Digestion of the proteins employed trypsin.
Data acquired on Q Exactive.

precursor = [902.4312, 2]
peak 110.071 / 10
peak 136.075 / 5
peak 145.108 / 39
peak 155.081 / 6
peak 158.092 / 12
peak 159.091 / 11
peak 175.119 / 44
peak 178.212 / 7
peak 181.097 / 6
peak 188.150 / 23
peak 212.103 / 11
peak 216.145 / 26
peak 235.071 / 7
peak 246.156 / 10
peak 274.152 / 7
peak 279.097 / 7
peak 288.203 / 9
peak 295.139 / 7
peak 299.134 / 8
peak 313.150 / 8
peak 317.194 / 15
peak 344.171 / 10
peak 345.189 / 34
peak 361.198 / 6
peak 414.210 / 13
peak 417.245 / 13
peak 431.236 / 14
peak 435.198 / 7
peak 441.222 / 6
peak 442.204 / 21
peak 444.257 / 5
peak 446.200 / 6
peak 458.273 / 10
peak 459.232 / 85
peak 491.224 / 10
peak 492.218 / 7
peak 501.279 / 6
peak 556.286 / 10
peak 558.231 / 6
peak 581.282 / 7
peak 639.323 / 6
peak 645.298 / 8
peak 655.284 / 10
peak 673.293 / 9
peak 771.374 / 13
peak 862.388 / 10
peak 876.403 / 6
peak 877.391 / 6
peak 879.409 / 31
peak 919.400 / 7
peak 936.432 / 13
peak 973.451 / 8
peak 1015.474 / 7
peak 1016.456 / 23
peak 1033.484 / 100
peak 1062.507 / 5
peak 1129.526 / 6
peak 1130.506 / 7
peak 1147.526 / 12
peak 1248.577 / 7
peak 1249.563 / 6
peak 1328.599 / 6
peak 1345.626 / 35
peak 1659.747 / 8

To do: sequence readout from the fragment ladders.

The precursor is at m/z 902.4312, its charge is 2+, and its neutral mass is 1802.848 Da.

y-ion series, C-terminus onward, starting at 19.018 (water plus a proton):
y1 175.119: +156.101 = R
y2 361.198: +186.079 = W
y4 581.282: +220.084 = a gap consistent with G + Y
y? 879.409: +298.127 = a gap, left open
y? 936.432: +57.023 = G
y? 1033.484: +97.052 = P
y? 1147.526: +114.042 = N
y? 1248.577: +101.051 = T
y? 1345.626: +97.049 = P
Interval from the last y ion to the full peptide (MH+): 458.23 = a gap consistent with Q + W, after taking off the terminal +144.10

Stepping through the b ions from the N-terminus, beginning from a proton (1.007):
b1 216.145: +215.138 = A with the terminal +144.10
b2 345.189: +129.044 = E
b3 459.232: +114.043 = N
b4 556.286: +97.054 = P
b6 771.374: +215.088 = a gap consistent with N + T, or Q + S

Sequence with mass gaps: (+144.10)-AENPTNPG[298.127 Da][220.084 Da]WR.

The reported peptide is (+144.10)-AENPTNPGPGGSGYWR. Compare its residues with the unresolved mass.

298.127: PGGS, 298.128 by calculation
220.084: GY, 220.085 by calculation
Peptide mass: 1802.846 Da (calculated).

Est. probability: 99%
Annotated peaks: 175.119 y1; 361.198 y2; 581.282 y4; 879.409 y8; 936.432 y9; 1033.484 y10; 1147.526 y11; 1248.577 y12; 1345.626 y13; 216.145 b1; 345.189 b2; 459.232 b3; 556.286 b4; 771.374 b6; 158.092 y1-NH3; 344.171 y2-NH3; 862.388 y8-NH3; 919.400 y9-NH3; 1015.474 y10-H2O; 1016.456 y10-NH3; 1129.526 y11-H2O; 1130.506 y11-NH3; 1328.599 y13-NH3; 441.222 b3-H2O; 442.204 b3-NH3; 639.323 b5-H2O; 188.150 a1; 317.194 a2; 431.236 a3; 155.081 PG internal; 212.103 NP internal; 295.139 NPT-H2O internal; 299.134 PGGS internal; 313.150 NPT internal; 136.075 imm Y; 159.091 imm W; 145.108 whole tag